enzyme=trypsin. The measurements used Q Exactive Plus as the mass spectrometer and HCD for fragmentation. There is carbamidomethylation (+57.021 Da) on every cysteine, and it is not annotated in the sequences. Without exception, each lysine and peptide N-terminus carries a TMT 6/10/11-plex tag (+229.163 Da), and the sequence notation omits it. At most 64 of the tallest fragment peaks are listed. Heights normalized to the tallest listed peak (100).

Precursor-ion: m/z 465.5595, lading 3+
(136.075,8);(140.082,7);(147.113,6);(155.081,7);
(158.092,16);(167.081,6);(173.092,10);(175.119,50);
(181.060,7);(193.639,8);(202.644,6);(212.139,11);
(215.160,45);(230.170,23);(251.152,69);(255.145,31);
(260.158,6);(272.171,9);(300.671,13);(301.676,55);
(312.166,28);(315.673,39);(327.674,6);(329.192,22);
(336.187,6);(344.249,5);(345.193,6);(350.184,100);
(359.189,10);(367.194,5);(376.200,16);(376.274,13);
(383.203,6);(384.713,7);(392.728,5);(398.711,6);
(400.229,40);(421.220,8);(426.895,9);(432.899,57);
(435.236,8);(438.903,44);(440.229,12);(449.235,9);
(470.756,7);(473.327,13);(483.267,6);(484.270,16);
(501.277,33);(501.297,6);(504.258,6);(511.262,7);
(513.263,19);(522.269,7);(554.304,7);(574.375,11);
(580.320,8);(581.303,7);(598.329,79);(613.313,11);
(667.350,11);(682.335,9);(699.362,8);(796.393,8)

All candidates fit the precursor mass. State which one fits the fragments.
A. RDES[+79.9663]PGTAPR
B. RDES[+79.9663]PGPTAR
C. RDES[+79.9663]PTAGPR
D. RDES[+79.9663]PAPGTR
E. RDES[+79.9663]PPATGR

Selected: C, RDES[+79.9663]PTAGPR.

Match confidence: 0.99
Interpreted peaks: 350.184 [b4-H3PO4++]; 598.329 [y6]; 251.152 [b2++]; 432.899 [precursor-H3PO4+++]; 175.119 [y1]; 400.229 [y4]; 315.673 [b3++]; 501.277 [y5]; 255.145 [y2-NH3]; 312.166 [y3-NH3]; 230.170 [cleaved tag]; 329.192 [y3]; 513.263 [b8-H3PO4++]; 158.092 [y1-NH3]; 484.270 [b2-NH3]; 667.350 [y7-H3PO4]; 613.313 [b3-NH3]; 173.092 [int(TA)]; 449.235 [b6-H3PO4++]; 272.171 [y2]; 193.639 [b1++]; 796.393 [y8-H3PO4]; 580.320 [y6-H2O]; 699.362 [b4-H3PO4]; 155.081 [int(GP)]; 581.303 [y6-NH3]; 383.203 [y4-NH3]; 501.297 [b2]; 398.711 [b5-H3PO4++]; 483.267 [y5-H2O]